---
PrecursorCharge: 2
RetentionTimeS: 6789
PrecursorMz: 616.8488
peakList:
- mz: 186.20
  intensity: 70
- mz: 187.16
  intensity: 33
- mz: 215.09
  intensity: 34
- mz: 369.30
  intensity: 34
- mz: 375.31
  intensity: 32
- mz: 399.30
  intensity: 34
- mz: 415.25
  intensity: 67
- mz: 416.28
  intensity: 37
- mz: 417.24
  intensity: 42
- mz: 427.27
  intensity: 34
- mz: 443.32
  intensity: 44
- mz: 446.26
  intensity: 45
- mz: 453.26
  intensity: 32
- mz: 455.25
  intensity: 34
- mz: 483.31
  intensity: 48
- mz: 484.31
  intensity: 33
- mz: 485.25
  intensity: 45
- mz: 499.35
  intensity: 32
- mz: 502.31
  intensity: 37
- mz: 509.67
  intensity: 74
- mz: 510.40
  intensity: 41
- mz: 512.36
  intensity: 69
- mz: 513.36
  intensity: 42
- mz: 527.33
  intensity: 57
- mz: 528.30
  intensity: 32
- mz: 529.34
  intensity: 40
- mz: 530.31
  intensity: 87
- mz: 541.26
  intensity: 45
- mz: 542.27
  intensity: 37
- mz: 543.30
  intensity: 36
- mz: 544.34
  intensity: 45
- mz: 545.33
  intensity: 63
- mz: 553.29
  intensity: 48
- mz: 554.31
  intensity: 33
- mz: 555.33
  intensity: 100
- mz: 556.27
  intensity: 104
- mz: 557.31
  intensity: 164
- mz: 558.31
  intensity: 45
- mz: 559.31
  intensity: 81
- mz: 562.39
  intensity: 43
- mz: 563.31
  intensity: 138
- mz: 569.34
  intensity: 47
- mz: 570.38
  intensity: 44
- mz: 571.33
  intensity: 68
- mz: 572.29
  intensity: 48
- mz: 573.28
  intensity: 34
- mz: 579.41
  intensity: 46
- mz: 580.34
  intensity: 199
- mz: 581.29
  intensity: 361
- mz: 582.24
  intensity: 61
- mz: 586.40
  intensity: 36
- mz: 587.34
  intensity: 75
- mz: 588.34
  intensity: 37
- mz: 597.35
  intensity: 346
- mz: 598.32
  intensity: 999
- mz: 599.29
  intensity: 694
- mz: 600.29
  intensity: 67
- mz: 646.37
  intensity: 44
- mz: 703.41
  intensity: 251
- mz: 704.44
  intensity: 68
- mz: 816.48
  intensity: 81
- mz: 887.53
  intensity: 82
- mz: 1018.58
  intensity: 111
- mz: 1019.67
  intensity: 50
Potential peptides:
1. TLMALGSLAVT[Formyl]K, probability 0.85
2. another sequence or form, probability 0.15
PTMs: formylation on T11; Formula: C54H97N13O17S; Theoretical neutral mass: 1231.6846 Da; Matched intensity: 24%; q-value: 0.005; Source protein: Transgelin (TAGLN, Q01995); Position in protein: 129-140; Species: Homo sapiens; Residues whose order the peaks leave open: T1-L2, V10-K12
Peak annotations: 215.09 (b2), 375.31 (y3), 399.30 (b4-H2O), 417.24 (b4), 446.26 (y4), 502.31 (a5), 512.36 (b5-H2O), 530.31 (b5), 557.31 (y11-H2O(2+)), 559.31 (y5), 569.34 (b6-H2O), 587.34 (b6), 588.34 (b6 13C), 703.41 (y7), 704.44 (y7 13C), 816.48 (y8), 887.53 (y9), 1018.58 (y10), 1019.67 (y10 13C)

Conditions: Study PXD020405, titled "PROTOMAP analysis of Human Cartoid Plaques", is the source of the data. Sample origin: Homo sapiens. The study compares the proteome of ruptured (ulcerated) regions of human carotid atherosclerotic plaques with stable plaque tissue from the same specimens, using the PROTOMAP approach. Experimental condition: material: carotid atherosclerotic plaque tissue; clinical group: carotid atherosclerosis; method: SDS-PAGE in-gel tryptic digest, label-free LC-MS/MS; fraction: gel band 20. Protease used: trypsin. MS2 fragmentation method: CID. Fragments were measured at unit resolution, so match them within 0.5 m/z.